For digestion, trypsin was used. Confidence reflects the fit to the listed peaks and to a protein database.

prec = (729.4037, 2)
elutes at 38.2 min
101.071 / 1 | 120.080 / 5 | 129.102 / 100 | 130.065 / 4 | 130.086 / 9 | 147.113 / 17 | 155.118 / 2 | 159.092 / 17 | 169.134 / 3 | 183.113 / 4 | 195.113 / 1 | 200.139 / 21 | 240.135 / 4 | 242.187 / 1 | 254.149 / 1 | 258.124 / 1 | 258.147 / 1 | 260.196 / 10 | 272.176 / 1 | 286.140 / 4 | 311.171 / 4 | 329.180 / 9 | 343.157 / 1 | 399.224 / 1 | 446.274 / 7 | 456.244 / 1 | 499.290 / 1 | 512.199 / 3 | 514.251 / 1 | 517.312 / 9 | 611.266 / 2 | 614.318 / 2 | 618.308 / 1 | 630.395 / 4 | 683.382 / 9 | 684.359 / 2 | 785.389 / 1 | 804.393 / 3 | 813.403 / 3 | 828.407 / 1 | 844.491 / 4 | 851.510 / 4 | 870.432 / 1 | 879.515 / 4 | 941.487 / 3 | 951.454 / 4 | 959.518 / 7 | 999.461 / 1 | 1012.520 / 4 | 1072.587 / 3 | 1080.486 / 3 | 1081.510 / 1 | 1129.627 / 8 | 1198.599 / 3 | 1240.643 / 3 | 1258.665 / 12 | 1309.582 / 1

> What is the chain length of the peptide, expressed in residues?
Residue count: 13.

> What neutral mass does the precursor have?
Subtract 1.00728 from the m/z and multiply the result by 2: 1456.793 Da.

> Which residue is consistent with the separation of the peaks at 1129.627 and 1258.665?
Delta = 129.038; match: glutamate (E) (residue mass 129.043).

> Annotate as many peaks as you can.
y(1)-H2O = 129.102, b(2) = 200.139, imm. W = 159.092, y(1) = 147.113, y(11) = 1258.665, y(2) = 260.196, y(1)-NH3 = 130.086, b(3) = 329.180, y(4) = 517.312, y(10) = 1129.627, y(3) = 446.274, y(8) = 959.518, y(7) = 844.491, b(3)-H2O = 311.171, b(2)-NH3 = 183.113, internal GLD = 286.140, internal KE-H2O = 240.135, b(10) = 1012.520, y(5) = 630.395, y(9) = 1072.587, b(9) = 941.487, b(11) = 1198.599, y(11)-H2O = 1240.643, b(6) = 614.318, internal AW = 258.124, internal KE = 258.147, internal DVIA = 399.224, y(2)-H2O = 242.187, b(5) = 499.290, b(8) = 828.407

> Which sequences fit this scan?
AKEGLDDVIAWIK
Match confidence: firm

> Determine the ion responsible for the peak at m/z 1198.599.
The peak at m/z 1198.599 belongs to b(11), i.e. the first 11 residues (AKEGLDDVIAW), charge 1+.

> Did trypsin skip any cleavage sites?
1 found, after K2.

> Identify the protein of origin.
Urease accessory protein UreG (ureG, Q09066, Helicobacter pylori), residues 180 to 192.

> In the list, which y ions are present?
y1, y2, y3, y4, y5, y7, y8, y9, y10 and y11.